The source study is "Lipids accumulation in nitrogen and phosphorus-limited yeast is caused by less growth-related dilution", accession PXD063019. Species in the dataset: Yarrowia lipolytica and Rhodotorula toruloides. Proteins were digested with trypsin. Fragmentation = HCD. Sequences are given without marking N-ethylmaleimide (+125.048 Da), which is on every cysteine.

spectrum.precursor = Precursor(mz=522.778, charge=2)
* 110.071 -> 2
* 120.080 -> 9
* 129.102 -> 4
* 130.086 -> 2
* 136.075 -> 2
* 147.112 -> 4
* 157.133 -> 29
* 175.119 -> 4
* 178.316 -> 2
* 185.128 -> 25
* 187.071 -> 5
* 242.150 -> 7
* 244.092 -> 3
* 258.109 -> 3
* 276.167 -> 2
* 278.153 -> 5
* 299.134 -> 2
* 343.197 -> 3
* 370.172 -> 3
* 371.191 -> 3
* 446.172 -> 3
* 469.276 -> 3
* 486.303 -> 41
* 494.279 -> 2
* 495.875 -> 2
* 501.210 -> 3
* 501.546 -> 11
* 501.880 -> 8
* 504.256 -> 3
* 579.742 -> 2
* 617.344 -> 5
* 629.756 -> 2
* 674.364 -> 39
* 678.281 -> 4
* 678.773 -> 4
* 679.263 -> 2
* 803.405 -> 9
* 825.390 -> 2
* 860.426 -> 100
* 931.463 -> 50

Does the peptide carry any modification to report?
No, none to report.

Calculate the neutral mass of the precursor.
1043.541 Da = 2 × (m/z − 1.00728).

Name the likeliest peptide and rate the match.
- IAGEGMPITR	firm, 99%

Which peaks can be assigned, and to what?
175.119 y1 | 276.167 y2 | 486.303 y4 | 617.344 y5 | 674.364 y6 | 803.405 y7 | 860.426 y8 | 931.463 y9 | 185.128 b2 | 242.150 b3 | 371.191 b4 | 469.276 y4-NH3 | 157.133 a2 | 343.197 a4 | 187.071 int(GE) | 244.092 int(GEG) | 258.109 int(AGE)

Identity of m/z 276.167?
The peak at m/z 276.167 is assigned to y2, which represents the last 2 residues (TR), charge 1+.